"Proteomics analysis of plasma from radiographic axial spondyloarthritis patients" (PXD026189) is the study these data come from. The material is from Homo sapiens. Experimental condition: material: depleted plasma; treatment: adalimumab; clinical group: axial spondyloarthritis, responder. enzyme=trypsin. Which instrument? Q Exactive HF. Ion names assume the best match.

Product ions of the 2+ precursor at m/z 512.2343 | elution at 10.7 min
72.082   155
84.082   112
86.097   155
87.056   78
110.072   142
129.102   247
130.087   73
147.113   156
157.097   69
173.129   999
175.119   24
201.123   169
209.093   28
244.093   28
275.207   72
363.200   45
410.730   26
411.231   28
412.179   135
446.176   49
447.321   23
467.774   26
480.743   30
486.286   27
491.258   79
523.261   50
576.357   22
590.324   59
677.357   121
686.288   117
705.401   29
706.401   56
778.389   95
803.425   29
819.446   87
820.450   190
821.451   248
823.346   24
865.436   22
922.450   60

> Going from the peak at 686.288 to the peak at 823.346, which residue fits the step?
Taking the difference yields 137.058, in agreement with histidine (H), residue mass 137.059.

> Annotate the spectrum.
y1 (175.119), y4 (523.261), y5 (686.288), y6 (823.346), y6 2+ (412.179), b2 (201.123), a2 (173.129), immonium L/I (86.097), immonium N (87.056), immonium H (110.072)

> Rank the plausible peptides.
SLHM[Dioxidation]YANR
How sure: 90%
Other contenders: none close